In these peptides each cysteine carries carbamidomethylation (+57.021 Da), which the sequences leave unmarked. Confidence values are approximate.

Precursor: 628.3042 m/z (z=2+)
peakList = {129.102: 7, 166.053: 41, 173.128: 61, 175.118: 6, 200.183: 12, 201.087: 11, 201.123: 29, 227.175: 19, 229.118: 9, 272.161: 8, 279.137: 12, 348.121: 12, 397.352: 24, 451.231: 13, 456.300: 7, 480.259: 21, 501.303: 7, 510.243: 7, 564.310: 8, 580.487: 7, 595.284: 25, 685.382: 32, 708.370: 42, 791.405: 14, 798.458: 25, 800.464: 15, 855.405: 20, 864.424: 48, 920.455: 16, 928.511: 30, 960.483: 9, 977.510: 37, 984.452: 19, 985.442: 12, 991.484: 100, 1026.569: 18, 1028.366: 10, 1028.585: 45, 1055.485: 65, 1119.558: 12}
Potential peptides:
- TVAEM[Oxidation]IDAFSR (firm)
Modifications: oxidation on M5 | Elemental formula: C53H86N14O19S | Protein's organism: Staphylococcus aureus
Interpreted peaks: 991.484 -> y(9)-CH4SO; 1055.485 -> y(9); 173.128 -> a(2); 708.370 -> y(6); 201.123 -> b(2); 595.284 -> y(5); 480.259 -> y(4); 855.405 -> y(7); 984.452 -> y(8); 920.455 -> y(8)-CH4SO; 791.405 -> y(7)-CH4SO; 348.121 -> int AEM[Oxidation]; 272.161 -> b(3); 175.118 -> y(1)

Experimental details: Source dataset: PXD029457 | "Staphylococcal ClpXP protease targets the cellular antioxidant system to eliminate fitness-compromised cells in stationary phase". The sample material stems from Staphylococcus aureus. Proteins were proteolysed with trypsin. Tandem mass spectra were obtained on Orbitrap Fusion Lumos.